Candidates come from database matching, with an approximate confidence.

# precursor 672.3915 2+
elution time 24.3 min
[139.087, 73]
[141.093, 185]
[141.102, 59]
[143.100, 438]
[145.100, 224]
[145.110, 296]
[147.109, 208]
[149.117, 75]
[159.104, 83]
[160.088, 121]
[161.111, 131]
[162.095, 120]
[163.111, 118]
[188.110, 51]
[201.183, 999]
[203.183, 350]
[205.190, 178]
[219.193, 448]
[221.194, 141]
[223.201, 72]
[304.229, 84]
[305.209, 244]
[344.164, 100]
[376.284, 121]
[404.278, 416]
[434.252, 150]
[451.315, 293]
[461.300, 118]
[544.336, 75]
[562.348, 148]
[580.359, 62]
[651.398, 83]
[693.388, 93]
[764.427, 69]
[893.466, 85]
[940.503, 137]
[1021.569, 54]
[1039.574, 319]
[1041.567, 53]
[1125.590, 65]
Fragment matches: cleaved tag (305.21) | a1+ (376.28) | b1+ (404.28) | y1+ (451.32) | b2+ (461.30) | b3-H2O+ (544.34) | b3+ (562.35) | y2+ (580.36) | y3+ (651.40) | b4+ (693.39) | b5+ (764.43) | b6+ (893.47) | y6+ (940.50)
Peptide: [+304.2054]-VGTMAEK[+304.2054]
P(correct): 0.99
PTMs: an iTRAQ 8-plex tag on the N-terminus and an iTRAQ 8-plex tag on K7
Error: -4.1 ppm
Backbone bonds with an ion: 6 of 6
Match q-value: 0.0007
Observed mass: 1342.768 Da

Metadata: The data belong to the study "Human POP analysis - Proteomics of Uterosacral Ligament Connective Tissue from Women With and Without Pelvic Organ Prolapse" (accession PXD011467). The sample was sourced from Homo sapiens. Proteins were proteolysed with trypsin. These spectra were measured on Q Exactive.